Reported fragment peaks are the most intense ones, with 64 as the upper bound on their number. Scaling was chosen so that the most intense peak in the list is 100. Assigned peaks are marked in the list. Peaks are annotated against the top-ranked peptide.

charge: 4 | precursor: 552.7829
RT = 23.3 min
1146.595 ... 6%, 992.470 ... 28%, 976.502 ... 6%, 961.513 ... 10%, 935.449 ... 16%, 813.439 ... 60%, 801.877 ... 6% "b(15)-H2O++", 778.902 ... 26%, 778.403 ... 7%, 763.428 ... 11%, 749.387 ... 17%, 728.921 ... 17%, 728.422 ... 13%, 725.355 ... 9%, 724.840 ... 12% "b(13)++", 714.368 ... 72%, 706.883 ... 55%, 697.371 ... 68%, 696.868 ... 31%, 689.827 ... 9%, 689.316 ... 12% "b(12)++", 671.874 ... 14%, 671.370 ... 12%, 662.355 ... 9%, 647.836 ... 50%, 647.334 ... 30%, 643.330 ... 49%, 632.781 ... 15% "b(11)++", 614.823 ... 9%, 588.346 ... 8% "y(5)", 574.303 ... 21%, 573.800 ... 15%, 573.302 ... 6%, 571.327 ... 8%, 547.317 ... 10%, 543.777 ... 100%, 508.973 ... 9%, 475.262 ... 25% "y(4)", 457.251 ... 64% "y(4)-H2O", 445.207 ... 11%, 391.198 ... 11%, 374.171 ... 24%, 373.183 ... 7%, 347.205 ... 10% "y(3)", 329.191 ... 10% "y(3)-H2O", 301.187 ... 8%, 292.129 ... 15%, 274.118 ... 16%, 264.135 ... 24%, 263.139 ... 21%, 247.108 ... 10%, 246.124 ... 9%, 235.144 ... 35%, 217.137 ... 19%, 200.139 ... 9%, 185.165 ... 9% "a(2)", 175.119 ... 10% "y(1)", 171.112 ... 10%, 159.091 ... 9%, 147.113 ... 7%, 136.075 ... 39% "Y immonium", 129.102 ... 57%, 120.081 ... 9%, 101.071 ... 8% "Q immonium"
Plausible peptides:
  IVDDYGHHPTEIAATLQTAR | 90%
PTMs: none; Elemental formula: C96H150N28O32; Theoretical neutral mass: 2207.0971 Da; Cleavages seen: 7 of 19; Protein match: Multifunctional fusion protein (murB, B2UPW2); Taxon: Akkermansia muciniphila; Neutral mass: 2207.102 Da

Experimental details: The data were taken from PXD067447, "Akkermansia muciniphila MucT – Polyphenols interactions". The sample analysed here came from Akkermansia muciniphila ATCC BAA-835. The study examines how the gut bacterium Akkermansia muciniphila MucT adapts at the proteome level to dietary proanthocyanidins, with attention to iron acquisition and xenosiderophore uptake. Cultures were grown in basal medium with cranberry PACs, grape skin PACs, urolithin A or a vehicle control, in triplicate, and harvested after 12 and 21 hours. The sample: strain: MucT (ATCC BAA-835); material: cells; medium: basal medium; treatment: vehicle control; time: 21 h. Digest: trypsin. Instrument = Orbitrap Exploris 480; fragmentation = HCD.